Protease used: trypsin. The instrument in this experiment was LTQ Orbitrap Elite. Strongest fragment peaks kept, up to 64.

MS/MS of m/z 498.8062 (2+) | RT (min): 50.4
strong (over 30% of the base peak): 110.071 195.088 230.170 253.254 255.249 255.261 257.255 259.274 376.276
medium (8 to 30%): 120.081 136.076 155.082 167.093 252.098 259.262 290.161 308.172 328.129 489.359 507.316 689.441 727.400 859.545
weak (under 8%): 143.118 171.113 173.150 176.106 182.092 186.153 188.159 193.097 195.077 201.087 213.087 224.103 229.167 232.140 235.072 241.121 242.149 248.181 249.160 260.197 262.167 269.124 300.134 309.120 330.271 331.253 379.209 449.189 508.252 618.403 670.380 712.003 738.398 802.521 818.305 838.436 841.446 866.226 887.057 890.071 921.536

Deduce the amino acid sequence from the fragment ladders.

The precursor m/z of 498.8062 at charge 2+ translates to a neutral mass of 995.598 Da.

y ladder as read from the C-terminus, with water plus a proton (19.018) as the base:
y1 376.276: +357.258 = K(+229.16)
y2 489.359: +113.083 = L/I
y3 618.403: +129.044 = E
y4 689.441: +71.038 = A
y5 802.521: +113.080 = L/I
y6 859.545: +57.024 = G
Going from the last y ion to the whole peptide (MH+): 137.06 = H

b series, reading in from the N-terminus, initial value a proton (1.007):
b2 195.088: +194.081 = tentatively G + H, order unknown
b3 308.172: +113.084 = L/I
b4 379.209: +71.037 = A
b5 508.252: +129.043 = E
From: last b ion; to: whole peptide (MH+ - H2O); difference: 470.34 = tentatively K(+229.16) + L/I, order unknown

The peptide that matches is HGIAELK(+229.16), with a calculated mass of 995.597 Da. The ladders do not distinguish L from I.

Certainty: secure, 99%
Peaks accounted for: [(110.07, "imm. H"), (167.09, "a2"), (195.09, "b2"), (230.17, "intact tag"), (242.15, "int(GIA)"), (290.16, "b3-H2O"), (308.17, "b3"), (376.28, "y1"), (379.21, "b4"), (489.36, "y2"), (508.25, "b5"), (618.40, "y3"), (689.44, "y4"), (802.52, "y5"), (859.55, "y6")]